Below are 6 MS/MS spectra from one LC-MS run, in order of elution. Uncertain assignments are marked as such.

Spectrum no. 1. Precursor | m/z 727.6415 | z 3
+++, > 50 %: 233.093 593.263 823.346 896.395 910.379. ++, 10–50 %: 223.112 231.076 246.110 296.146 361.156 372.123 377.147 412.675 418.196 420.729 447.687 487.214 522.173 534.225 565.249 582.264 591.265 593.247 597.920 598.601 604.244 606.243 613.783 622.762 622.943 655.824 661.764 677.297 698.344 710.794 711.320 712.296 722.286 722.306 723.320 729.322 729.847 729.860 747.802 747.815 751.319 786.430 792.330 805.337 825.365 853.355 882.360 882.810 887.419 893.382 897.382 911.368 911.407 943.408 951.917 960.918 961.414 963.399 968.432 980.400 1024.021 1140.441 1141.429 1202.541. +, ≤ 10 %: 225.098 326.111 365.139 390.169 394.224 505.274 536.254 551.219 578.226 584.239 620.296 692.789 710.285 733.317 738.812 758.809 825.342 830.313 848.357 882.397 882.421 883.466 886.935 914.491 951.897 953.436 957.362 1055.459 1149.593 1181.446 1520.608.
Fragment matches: 593.263 (y5), 722.306 (y6 +E), 823.346 (y7 +T), 910.379 (y8 +S), 747.815 (y13²⁺), 896.395 (y16²⁺ +PIS), 960.918 (y17²⁺ +E), 911.407 (b8), 805.337 (y7-H2O), 738.812 (y13-H2O²⁺), 951.917 (y17-H2O²⁺), 372.123 (b3-H2O), 582.264 (b5-H2O), 893.382 (b8-H2O), 980.400 (b9-H2O), 1140.441 (b10-H2O), 233.093 (a2), 361.156 (internal SC(+57.02)L), 961.414 (y17²⁺ iso1)
Top candidate: EMEPISHSSC(+57.02)LSTEGMEEK
Confidence: strong, 90%
Elemental formula: C87H141N23O36S3
Theoretical neutral mass: 2179.9072 Da
Organism: Homo sapiens
Residues the ladder does not order: E1-M2, P4-S6, H7-S8, S9-L11, G15-K19

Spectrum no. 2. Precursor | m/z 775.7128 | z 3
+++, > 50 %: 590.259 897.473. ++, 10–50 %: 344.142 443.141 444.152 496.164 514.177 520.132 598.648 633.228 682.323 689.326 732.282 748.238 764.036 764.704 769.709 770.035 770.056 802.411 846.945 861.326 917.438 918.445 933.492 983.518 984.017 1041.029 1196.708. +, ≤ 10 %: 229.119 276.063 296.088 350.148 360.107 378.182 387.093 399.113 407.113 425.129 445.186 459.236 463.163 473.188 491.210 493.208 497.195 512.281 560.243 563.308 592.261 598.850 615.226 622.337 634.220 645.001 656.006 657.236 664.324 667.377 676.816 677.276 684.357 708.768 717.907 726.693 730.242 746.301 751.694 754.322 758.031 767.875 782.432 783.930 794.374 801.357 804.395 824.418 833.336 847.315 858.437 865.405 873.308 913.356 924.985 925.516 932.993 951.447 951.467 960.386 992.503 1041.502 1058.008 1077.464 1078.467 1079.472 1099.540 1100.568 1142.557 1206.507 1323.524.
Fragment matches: 1196.708 (y10), 598.850 (y10²⁺), 667.377 (y11²⁺ +H), 717.907 (y12²⁺ +T), 782.432 (y13²⁺ +E), 846.945 (y14²⁺ +E), 897.473 (y15²⁺ +T), 932.993 (y16²⁺ +A), 983.518 (y17²⁺ +T), 1041.029 (y18²⁺ +D), 360.107 (b3 +EDD), 633.228 (b6 +TAT), 443.141 (b4-H2O), 514.177 (b5-H2O), 615.226 (b6-H2O), 873.308 (b8-H2O), 769.709 (precursor-H2O³⁺), 770.035 (precursor-NH3³⁺), 497.195 (internal EETH), 984.017 (y17²⁺ iso1)
Top candidate: EDDTATEETHPVSWKPEIIK
Confidence: strong, 90%
Elemental formula: C102H157N25O37
Theoretical neutral mass: 2324.1172 Da
Organism: Homo sapiens
Residues the ladder does not order: E1-D2, P11-K20
Apparently also in the isolation window: DIDEC(+57.02)DIVPDAC(+57.02)K (2+, m/z 775.33): 229.119 (b2), 344.142 (b3), 378.182 (y3), 473.188 (b4), 493.208 (y4), 590.259 (y5), 689.326 (y6), 802.411 (y7), 861.326 (b7), 917.438 (y8), 1077.464 (y9), 1206.507 (y10)

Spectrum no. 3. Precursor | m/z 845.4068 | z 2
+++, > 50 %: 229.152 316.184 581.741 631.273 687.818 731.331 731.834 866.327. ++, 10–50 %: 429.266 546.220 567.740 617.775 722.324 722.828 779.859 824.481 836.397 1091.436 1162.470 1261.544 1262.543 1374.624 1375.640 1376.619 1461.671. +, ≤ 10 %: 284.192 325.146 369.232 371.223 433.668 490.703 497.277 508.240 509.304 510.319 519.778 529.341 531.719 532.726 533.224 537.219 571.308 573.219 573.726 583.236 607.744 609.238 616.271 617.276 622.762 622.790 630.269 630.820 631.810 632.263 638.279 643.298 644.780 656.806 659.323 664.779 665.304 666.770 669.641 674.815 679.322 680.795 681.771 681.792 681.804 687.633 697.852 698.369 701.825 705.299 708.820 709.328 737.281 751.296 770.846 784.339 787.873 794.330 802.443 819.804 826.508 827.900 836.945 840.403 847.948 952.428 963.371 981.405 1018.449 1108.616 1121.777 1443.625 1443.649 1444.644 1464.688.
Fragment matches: 1261.544 (y11), 631.273 (y11²⁺), 1374.624 (y12 +I), 687.818 (y12²⁺), 316.184 (b3 +TLT), 429.266 (b4 +I), 1444.644 (b13), 229.152 (y2-NH3), 622.762 (y11-NH3²⁺), 836.397 (precursor-H2O²⁺), 1262.543 (y11 iso1)
Top candidate: TLTIFM(+15.99)EYMPGGSVK
Confidence: weak, 55%

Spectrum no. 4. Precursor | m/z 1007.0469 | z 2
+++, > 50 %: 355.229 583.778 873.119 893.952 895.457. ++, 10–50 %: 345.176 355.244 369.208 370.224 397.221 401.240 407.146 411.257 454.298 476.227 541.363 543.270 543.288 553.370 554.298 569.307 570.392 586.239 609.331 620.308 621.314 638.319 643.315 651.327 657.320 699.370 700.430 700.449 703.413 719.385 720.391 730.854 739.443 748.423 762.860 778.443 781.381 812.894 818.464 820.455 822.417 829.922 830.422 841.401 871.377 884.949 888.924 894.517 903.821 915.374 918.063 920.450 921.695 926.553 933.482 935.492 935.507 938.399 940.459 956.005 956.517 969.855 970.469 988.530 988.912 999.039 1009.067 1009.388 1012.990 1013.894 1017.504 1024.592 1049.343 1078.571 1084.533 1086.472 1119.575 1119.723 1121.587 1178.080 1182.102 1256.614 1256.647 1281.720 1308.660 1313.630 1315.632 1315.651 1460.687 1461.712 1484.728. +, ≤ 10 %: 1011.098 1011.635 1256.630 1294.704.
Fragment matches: 620.308 (y5), 719.385 (y6 +V), 818.464 (y7 +V), 933.482 (y8 +D), 1119.575 (y9 +W), 1256.614 (y10 +H), 1313.630 (y11 +G), 657.320 (y11²⁺), 1460.687 (y12 +F), 730.854 (y12²⁺), 829.922 (y14²⁺ +VV), 893.952 (y15²⁺ +Q), 355.229 (b3 +LIQ), 454.298 (b4 +V), 553.370 (b5 +V), 700.430 (b6 +F), 894.517 (b8 +GH), 1294.704 (b11 +WDV), 884.949 (y15-H2O²⁺), 739.443 (b7-H2O), 830.422 (y14²⁺ iso1)
Top candidate: LIQVVFGHWDVVTC(+57.02)LAR
Confidence: very strong, 99%
Elemental formula: C93H145N25O23S
Theoretical neutral mass: 2012.0666 Da
Organism: Homo sapiens
Residues the ladder does not order: T13-R17

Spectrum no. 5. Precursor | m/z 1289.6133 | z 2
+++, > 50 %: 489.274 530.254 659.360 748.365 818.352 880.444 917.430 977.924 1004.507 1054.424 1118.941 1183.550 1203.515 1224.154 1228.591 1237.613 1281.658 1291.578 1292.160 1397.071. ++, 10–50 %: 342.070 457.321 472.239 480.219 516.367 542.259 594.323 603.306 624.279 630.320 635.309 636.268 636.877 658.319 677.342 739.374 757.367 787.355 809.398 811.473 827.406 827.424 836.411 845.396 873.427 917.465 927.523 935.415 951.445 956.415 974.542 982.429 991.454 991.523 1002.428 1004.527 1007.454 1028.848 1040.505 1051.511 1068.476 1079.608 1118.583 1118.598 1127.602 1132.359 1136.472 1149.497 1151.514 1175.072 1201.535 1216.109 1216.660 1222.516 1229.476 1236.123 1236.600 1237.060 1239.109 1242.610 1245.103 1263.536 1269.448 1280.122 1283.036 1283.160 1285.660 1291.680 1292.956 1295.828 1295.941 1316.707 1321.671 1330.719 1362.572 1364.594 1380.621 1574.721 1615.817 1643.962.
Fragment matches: 489.274 (y4), 917.465 (y8), 1004.507 (y9 +S), 1216.660 (y11 +VL), 1239.109 (y21²⁺), 472.239 (b4), 658.319 (b5 +W), 818.352 (b6 +C(+57.02)), 917.430 (b7 +V), 1263.536 (b10 +GC(+57.02)E), 1362.572 (b11 +V), 1574.721 (b13 +VL), 956.415 (b8-H2O), 630.320 (a5)
Top candidate: TLQEWC(+57.02)VGC(+57.02)EVVLSGIEEQVSR
Confidence: strong, 90%
Elemental formula: C109H176N30O38S2
Theoretical neutral mass: 2577.2203 Da
Organism: Homo sapiens
Residues the ladder does not order: L2-E4, G8-E10, V12-L13, G15-E18, Q19-R22

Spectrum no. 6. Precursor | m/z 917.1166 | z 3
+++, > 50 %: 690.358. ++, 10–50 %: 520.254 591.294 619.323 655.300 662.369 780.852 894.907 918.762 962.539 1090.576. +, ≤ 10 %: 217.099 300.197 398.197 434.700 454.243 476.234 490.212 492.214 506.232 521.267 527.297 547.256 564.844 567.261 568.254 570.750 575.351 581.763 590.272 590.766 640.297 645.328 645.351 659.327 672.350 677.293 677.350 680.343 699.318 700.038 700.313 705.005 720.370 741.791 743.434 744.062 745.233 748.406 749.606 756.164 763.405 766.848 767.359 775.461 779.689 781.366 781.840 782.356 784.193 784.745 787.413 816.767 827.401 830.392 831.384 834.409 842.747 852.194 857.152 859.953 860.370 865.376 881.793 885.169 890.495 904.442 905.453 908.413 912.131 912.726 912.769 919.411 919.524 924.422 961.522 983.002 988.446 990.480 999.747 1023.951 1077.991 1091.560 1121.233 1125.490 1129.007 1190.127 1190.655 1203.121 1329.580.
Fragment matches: 575.351 (y5), 775.461 (y7 +SL), 961.522 (y9 +GE), 1090.576 (y10 +E), 865.376 (b7), 490.212 (b8²⁺ +N), 590.272 (b10²⁺ +LS), 699.318 (b12²⁺ +FA), 780.852 (b13²⁺ +Y), 830.392 (b14²⁺ +V), 894.907 (b15²⁺ +E), 581.763 (b10-NH3²⁺), 655.300 (b11-NH3²⁺)
Top candidate: HHYPGC(+57.02)INLSFAYVEGESLLMALK
Confidence: strong, 90%
Elemental formula: C125H189N31O35S2
Theoretical neutral mass: 2748.3404 Da
Organism: Homo sapiens
Residues the ladder does not order: H1-I7, L9-S10, F11-A12, G16-E17, S18-L19, L20-K24

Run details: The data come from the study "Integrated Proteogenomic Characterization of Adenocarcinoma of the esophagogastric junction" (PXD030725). Sample: Homo sapiens. Proteomic and phosphoproteomic profiling of esophagogastric junction adenocarcinoma tumors and paired normal adjacent tissues from patients. The design supports tumor versus normal adjacent tissue comparisons and comparison of proteomic subtypes among tumors. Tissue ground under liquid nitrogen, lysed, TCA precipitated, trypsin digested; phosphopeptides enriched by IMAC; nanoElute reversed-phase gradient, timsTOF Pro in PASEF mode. Experimental condition: material: esophagogastric junction tissue. The proteins underwent trypsin digestion.